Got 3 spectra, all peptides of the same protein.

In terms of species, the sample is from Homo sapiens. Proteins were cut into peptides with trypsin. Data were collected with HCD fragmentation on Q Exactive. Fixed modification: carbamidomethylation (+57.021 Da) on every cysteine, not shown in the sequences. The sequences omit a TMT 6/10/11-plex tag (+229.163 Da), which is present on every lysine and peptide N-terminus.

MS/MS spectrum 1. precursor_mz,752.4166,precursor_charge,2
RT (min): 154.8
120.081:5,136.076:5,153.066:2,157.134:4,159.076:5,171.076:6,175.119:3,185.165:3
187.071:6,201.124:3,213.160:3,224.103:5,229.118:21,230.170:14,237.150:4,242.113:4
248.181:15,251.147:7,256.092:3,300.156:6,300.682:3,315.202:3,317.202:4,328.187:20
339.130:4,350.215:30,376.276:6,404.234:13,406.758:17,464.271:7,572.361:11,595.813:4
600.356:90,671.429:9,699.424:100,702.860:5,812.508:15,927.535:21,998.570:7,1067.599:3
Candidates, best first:
1) SSPVVIDASTAID, probability 0.90
Peak annotations:
int. AS	159.08
int. VI-CO	185.17
int. DA	187.07
int. VI	213.16
y2-H2O	229.12
tag ion	230.17
y3-H2O	300.16
b1	317.20
int. VID	328.19
b2	404.23
a4	572.36
b4	600.36
a5	671.43
b5	699.42
b6	812.51
b7	927.54
b8	998.57
b9-H2O	1067.60

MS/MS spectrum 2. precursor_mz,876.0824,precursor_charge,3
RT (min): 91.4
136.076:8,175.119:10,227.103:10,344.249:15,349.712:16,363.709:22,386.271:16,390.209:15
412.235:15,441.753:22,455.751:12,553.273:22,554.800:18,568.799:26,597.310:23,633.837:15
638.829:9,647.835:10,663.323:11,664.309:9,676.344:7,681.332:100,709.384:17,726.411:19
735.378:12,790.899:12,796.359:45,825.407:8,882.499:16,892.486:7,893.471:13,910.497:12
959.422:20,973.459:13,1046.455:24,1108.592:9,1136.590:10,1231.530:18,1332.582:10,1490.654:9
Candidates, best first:
1) RPGGEPSPEGTTGQSYN(+0.98)QYSQR, probability 0.99
Peak annotations:
immonium Y	136.08
y1	175.12
int. EP	227.10
b5++	363.71
b1	386.27
y3	390.21
b6++	412.24
b7++	455.75
y4	553.27
b9++	568.80
b10++	597.31
b11-H2O++	638.83
b11++	647.84
y5-H2O	663.32
y5-NH3	664.31
y5	681.33
b5-NH3	709.38
b5	726.41
b14++	790.90
y6	796.36
b15-H2O++	825.41
a7	882.50
b7-H2O	892.49
b7-NH3	893.47
b7	910.50
y7	959.42
b17++	973.46
y8	1046.46
a9	1108.59
b9	1136.59
y10	1231.53
y11	1332.58
y13	1490.65

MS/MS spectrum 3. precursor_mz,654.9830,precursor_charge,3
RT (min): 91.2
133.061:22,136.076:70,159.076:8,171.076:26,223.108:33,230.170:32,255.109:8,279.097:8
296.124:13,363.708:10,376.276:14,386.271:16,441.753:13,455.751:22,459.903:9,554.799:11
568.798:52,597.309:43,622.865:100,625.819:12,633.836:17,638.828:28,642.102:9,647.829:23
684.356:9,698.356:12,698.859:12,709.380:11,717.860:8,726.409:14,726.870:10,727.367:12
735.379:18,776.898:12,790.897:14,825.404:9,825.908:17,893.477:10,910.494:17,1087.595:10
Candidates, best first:
1) RPGGEPSPEGTTGQSYN, probability 0.99
Peak annotations:
y1	133.06
immonium Y	136.08
int. GT	159.08
tag ion	230.17
y2-NH3	279.10
y2	296.12
b5++	363.71
b1	386.27
b7++	455.75
b9++	568.80
b10++	597.31
b11-H2O++	638.83
b11++	647.83
b12++	698.36
b12++ iso1	698.86
b5-NH3	709.38
b13-H2O++	717.86
b5	726.41
b13++	726.87
b13++ iso1	727.37
b14++	790.90
b15-H2O++	825.40
b15-H2O++ iso1	825.91
b7	910.49

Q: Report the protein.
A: Fibronectin (FN1, P02751).